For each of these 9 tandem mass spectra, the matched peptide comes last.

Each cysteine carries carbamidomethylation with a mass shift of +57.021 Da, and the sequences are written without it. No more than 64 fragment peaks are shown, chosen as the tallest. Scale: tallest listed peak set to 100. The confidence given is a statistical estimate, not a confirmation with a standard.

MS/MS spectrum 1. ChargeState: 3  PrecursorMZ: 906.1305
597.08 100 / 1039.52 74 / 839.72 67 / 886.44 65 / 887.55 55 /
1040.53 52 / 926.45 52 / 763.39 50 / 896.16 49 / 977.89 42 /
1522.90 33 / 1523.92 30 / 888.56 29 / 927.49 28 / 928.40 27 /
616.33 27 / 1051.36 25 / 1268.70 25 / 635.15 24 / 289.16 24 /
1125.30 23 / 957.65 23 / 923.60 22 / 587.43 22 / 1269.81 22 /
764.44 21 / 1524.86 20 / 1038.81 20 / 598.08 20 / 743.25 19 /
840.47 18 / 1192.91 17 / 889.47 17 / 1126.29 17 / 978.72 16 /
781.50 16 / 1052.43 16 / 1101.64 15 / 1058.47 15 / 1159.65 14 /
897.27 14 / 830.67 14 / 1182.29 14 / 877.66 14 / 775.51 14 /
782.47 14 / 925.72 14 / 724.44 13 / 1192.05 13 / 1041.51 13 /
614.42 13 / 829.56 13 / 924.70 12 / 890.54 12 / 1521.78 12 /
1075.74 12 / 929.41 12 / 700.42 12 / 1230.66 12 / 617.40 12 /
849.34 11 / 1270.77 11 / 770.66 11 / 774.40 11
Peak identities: b8+ 1039.52, y16++ 839.72, y8+ 886.44, b8+ M+1 1040.53, b7+ 926.45, b6+ 763.39, y17++ 896.16, y18++ 977.89, b7+ M+1 927.49, b5+ 616.33, y19++ 1051.36, y12+ 1268.70, y12++ 635.15, y9+ 957.65, y5+ 587.43, y12+ M+1 1269.81, b6+ M+1 764.44, y7+ 829.56, y6+ 700.42, b5+ M+1 617.40
Putative IDs:
1) [-17.0265]-QVEM[+15.9949]EFYLPIAQPLTAGELDALIR (0.90)
Explained intensity: 45%; Cleavages seen: 10 of 23

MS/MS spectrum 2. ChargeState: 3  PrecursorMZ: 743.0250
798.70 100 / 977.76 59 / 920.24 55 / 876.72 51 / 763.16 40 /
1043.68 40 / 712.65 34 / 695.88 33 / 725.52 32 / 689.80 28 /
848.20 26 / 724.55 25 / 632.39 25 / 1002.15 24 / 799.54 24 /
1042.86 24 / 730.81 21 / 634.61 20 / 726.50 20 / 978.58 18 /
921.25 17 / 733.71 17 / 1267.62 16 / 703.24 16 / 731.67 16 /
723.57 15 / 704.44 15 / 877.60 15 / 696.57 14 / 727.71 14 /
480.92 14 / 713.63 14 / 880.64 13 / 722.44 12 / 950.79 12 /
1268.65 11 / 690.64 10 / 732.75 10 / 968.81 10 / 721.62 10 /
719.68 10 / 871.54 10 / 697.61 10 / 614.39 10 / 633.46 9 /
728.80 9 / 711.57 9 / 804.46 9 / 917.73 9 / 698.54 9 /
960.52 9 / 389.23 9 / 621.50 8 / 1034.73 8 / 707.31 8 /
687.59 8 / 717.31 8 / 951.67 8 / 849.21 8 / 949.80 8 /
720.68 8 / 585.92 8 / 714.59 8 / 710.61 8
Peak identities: y14++ 798.70, y18++ 977.76, y17++ 920.24, y16++ 876.72, y13++ 763.16, y12++ 712.65, y19+++ 695.88, y15++ 848.20, y6+ 724.55, b7+ 632.39, y11++ 634.61, y11+ 1267.62, b8+ 703.24, b10++ 480.92, y11+ M+1 1268.65, y20+++ 719.68, y7+ 871.54, b7+ M+1 633.46, b9+ 804.46, b10+ 960.52, b4+ 389.23, b13++ 621.50, y6-NH3+ 707.31
Putative IDs:
1) AAMDSGVATRPIADFDAYIDK (0.99)
Explained intensity: 51%; Cleavages seen: 13 of 20

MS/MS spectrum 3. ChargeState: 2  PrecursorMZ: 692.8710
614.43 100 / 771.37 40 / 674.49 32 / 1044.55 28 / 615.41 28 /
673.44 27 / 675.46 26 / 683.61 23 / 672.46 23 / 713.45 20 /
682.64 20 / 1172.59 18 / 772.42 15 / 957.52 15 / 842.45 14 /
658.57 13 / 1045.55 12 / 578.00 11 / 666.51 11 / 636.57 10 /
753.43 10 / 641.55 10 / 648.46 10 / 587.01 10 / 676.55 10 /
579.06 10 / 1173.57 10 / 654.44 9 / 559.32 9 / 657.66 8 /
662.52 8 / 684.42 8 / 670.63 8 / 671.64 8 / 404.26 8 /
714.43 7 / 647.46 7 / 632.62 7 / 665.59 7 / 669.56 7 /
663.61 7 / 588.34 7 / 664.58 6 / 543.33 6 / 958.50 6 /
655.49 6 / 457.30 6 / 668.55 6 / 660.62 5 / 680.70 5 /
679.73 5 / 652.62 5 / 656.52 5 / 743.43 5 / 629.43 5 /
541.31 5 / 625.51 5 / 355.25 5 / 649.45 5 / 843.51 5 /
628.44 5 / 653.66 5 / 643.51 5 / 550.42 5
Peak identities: y6+ 614.43, b8+ 771.37, y10+ 1044.55, y6+ M+1 615.41, b7+ 672.46, y7+ 713.45, y12+ 1172.59, b8+ M+1 772.42, y9+ 957.52, y8+ 842.45, y10+ M+1 1045.55, y12-H2O++ 578.00, y13++ 636.57, b8-H2O+ 753.43, y12++ 587.01, y12+ M+1 1173.57, y4+ 404.26, y7+ M+1 714.43, b6+ 543.33, y9+ M+1 958.50, a8+ 743.43, y8+ M+1 843.51
Putative IDs:
1) LVGASDEVPISAAR (0.99)
Explained intensity: 51%; Cleavages seen: 8 of 13

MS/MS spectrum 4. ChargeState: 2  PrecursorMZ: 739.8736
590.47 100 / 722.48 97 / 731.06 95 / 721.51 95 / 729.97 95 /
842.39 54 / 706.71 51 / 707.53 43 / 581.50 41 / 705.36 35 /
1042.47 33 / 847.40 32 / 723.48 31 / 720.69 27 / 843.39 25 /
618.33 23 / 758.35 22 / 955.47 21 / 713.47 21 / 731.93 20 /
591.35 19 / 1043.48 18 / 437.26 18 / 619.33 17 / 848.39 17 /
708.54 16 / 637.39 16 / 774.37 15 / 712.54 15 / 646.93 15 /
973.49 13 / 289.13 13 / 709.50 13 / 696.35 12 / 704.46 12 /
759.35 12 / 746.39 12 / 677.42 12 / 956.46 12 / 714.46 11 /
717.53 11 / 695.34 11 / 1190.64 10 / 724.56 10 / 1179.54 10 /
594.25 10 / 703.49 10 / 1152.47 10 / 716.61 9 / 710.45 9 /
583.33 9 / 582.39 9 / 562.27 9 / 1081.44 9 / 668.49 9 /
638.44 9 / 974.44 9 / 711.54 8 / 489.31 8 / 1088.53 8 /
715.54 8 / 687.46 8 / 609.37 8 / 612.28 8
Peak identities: y10++ 590.47, prec-H2O++ 731.06, y7+ 842.39, y6+ 705.36, y9+ 1042.47, y5+ 618.33, y8+ 955.47, y9+ M+1 1043.48, b3+ 437.26, b5+ 637.39, b6+ 774.37, y11++ 646.93, y2+ 289.13, a6+ 746.39, y8+ M+1 956.46, b10+ 1190.64, y10+ 1179.54, b5+ M+1 638.44, y6-H2O+ 687.46, a5+ 609.37
Putative IDs:
1) WLHSLHSTVENR (0.99)
Explained intensity: 36%; Cleavages seen: 8 of 11

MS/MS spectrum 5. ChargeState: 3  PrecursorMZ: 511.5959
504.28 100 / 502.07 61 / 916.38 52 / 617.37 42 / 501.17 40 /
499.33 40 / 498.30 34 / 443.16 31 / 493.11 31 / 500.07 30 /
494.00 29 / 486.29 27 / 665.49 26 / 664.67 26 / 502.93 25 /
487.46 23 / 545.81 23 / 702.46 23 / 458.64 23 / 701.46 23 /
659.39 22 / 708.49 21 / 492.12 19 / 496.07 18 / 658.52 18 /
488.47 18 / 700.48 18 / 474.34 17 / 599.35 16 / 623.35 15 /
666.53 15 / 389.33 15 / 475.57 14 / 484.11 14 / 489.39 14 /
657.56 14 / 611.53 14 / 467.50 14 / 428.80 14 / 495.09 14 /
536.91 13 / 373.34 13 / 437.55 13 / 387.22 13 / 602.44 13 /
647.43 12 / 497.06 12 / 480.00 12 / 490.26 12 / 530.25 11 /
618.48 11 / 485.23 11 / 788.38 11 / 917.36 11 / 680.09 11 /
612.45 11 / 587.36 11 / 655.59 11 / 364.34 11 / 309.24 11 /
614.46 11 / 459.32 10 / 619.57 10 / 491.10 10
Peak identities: y4+ 504.28, y8++ 502.07, b8+ 916.38, y5+ 617.37, b4+ 443.16, y4-H2O+ 486.29, y9++ 545.81, b6+ 659.39, y5-H2O+ 599.35, b11++ 623.35, y3+ 389.33, y6++ 373.34, y10++ 602.44, b5+ 530.25, y5+ M+1 618.48, b7+ 788.38, b8+ M+1 917.36, b12++ 680.09
Putative IDs:
1) ISELSEEQIDTLR (0.99)
Explained intensity: 37%; Cleavages seen: 10 of 12

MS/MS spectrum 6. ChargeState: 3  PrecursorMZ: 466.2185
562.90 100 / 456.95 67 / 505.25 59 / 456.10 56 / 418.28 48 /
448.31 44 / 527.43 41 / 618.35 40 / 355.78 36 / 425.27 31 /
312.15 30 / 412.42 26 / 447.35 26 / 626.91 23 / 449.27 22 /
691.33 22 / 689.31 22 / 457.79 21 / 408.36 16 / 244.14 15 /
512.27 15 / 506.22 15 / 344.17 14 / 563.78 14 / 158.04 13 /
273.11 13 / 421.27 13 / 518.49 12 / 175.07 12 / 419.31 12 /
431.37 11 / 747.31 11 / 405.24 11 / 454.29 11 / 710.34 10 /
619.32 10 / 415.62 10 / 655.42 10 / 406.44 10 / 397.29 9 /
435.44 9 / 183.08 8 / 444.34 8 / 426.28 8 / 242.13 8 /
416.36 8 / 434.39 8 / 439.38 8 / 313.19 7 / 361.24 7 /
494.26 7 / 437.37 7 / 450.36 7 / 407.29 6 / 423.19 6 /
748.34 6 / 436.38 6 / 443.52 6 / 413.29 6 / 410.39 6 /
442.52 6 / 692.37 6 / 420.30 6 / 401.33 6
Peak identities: y10++ 562.90, y11+++ 418.28, y9++ 527.43, y6++ 355.78, y7++ 412.42, y11++ 626.91, b4+ or b7++ 344.17, y1-NH3+ 158.04, b3+ 273.11, y1+ 175.07, y6+ 710.34, y12++ 655.42, y3+ 361.24
Putative IDs:
1) SGQAETLPDHEGR (0.99)
Explained intensity: 31%; Cleavages seen: 8 of 12

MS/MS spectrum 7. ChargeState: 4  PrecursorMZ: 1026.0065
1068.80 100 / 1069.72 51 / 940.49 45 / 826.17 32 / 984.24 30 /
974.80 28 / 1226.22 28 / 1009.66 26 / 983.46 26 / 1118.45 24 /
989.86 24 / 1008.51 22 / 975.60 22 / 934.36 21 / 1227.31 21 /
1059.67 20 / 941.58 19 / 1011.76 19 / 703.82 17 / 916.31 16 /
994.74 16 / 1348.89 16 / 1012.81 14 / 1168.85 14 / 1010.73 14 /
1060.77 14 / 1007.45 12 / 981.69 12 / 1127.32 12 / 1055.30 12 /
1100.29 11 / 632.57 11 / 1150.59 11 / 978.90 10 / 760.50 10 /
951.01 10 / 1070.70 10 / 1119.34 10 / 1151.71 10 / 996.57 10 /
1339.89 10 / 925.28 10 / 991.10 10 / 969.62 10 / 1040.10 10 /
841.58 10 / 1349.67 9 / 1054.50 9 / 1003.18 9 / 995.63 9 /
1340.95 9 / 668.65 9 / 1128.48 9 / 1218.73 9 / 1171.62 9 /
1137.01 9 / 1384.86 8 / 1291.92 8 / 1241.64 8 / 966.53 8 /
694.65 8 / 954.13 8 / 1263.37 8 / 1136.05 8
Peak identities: y20++ 1068.80, b9+ 940.49, b16++ 826.17, y23++ 1226.22, b19++ 983.46, b9+ M+1 941.58, y25++ 1348.89, y22++ 1168.85, b12++ 632.57, b11+ 1150.59, b15++ 760.50, y19++ 1040.10, y11+ 1171.62, y24++ 1291.92
Putative IDs:
1) HSGQTWSGVPIIAANMDTVGTFEM[+15.9949]AQALAGFDILTAVHK (0.90)
Explained intensity: 32%; Cleavages seen: 10 of 38

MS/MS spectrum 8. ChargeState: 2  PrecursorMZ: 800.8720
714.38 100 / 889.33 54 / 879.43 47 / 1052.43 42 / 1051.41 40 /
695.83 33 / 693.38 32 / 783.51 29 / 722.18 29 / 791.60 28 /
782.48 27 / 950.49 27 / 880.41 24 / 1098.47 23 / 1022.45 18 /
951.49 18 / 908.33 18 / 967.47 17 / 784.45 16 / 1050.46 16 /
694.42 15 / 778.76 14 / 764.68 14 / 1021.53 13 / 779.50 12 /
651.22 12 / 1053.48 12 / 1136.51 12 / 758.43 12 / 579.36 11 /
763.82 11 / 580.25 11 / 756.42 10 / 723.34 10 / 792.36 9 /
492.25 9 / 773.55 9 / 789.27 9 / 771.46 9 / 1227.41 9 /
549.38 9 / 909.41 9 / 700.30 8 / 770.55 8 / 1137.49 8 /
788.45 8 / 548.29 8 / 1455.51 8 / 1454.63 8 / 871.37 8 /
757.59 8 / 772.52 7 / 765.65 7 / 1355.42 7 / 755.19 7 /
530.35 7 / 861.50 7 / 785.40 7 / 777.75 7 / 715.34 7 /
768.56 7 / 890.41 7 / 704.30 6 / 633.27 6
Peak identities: y7+ 879.43, y6+ 693.38, b7+ 722.18, y8+ 950.49, y7+ M+1 880.41, b9+ 1022.45, y8+ M+1 951.49, b8+ 908.33, y6+ M+1 694.42, y9+ 1021.53, b6+ 651.22, y10+ 1136.51, y5+ 579.36, b7+ M+1 723.34, y4+ 492.25, b8+ M+1 909.41, y10+ M+1 1137.49, b13+ M+1 1455.51, b13+ 1454.63, b12+ 1355.42, y7-H2O+ 861.50, b7-H2O+ 704.30, b6-H2O+ 633.27
Putative IDs:
1) GEDYDAAWNSFVVK (0.90)
Explained intensity: 34%; Cleavages seen: 9 of 13

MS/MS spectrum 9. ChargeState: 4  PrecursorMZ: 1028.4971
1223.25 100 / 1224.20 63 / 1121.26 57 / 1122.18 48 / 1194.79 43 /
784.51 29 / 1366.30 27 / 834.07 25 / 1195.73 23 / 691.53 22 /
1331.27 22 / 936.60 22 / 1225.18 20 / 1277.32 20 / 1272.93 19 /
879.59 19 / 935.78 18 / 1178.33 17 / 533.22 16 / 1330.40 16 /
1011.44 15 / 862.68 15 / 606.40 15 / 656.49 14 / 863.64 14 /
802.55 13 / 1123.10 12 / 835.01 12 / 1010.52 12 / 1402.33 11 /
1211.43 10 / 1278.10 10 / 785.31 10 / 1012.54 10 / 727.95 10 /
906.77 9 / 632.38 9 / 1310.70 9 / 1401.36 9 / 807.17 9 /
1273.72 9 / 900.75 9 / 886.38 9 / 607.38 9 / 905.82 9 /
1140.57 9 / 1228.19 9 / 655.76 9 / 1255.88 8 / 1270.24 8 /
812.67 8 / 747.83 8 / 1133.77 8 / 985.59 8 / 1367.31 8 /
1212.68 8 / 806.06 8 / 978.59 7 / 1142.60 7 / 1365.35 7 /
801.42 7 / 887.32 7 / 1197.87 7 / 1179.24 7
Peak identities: y23++ 1223.25, y21++ or b22++ 1121.26, y22++ 1194.79, b16++ 784.51, b17++ 834.07, b14++ 691.53, y24++ 1272.93, y17++ 879.59, y25++ 1330.40, b18++ 862.68, b12++ 606.40, b12+ 1211.43, b13+ 1310.70, y27++ 1401.36, b11+ 1140.57, b24++ 1255.88, y16++ 801.42
Putative IDs:
1) SGIAHTMEEALAVAADVGFPCIIRPSFTM[+15.9949]GGTGGGIAYNR (0.90)
Explained intensity: 39%; Cleavages seen: 10 of 39

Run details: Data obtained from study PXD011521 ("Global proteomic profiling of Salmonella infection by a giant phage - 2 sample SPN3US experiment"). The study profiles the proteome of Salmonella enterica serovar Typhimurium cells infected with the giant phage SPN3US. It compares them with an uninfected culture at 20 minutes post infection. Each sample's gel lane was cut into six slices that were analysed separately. Digestion of the proteins employed trypsin. The instrument used was LTQ Orbitrap Velos. Fragments were measured at unit resolution, so match them within 0.5 m/z.